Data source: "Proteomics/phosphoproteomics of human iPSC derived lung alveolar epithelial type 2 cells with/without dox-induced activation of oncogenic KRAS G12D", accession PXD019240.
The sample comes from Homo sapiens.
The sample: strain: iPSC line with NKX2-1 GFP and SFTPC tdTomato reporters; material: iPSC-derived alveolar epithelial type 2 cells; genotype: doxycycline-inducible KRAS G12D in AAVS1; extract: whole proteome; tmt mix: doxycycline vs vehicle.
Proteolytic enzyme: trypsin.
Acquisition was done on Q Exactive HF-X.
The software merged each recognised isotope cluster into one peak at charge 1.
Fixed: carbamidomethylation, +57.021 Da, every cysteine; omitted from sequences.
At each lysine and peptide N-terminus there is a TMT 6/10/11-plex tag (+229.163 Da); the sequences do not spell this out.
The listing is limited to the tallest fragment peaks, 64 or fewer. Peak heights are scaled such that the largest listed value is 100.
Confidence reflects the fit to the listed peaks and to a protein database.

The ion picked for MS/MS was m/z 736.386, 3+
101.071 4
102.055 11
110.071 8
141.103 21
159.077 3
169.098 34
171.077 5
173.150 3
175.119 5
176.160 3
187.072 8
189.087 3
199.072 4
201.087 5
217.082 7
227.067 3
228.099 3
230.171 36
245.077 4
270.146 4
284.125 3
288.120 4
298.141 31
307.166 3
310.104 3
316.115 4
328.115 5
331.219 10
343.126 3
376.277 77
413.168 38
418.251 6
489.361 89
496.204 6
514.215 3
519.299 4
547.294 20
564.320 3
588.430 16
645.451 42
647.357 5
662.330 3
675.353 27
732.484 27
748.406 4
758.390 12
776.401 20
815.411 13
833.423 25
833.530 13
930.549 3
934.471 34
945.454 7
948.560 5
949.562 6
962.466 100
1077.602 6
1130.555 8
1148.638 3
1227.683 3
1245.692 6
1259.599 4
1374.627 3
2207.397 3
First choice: TSEQTGEPAEDTSGVIK
ID confidence: 99%
Formula: C87[13C]8H157N21[15N]2O36
Theoretical neutral mass: 2206.1371 Da
Explained intensity: 92%
Backbone bonds with an ion: 16 of 16
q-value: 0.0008
Ion assignments:
b7: 962.466
y2: 489.361
y1: 376.277
y4: 645.451
internal-PAED: 413.168
intact tag: 230.171
a7: 934.471
internal-PA: 169.098
internal-EPA: 298.141
b4: 675.353
y5: 732.484
b6: 833.423
internal-PA-28: 141.103
b3: 547.294
b5: 776.401
y3: 588.430
y6: 833.530
b6-18: 815.411
b5-18: 758.390
imm E: 102.055
b1: 331.219
internal-GE: 187.072
b9: 1130.555
internal-SE: 217.082
y10: 1245.692
b2: 418.251
y8: 1077.602
a4: 647.357
internal-AE: 201.087
internal-TS-18: 171.077
y7: 948.560
b10: 1259.599
a5: 748.406
a3: 519.299
internal-ED: 245.077
internal-AED: 316.115
internal-TGE: 288.120
imm Q: 101.071
internal-SE-18: 199.072
internal-TG: 159.077
internal-PAEDT: 514.215
y7-18: 930.549
internal-TS: 189.087
y9: 1148.638
b11: 1374.627
internal-ED-18: 227.067
y10-18: 1227.683
internal-GEP: 284.125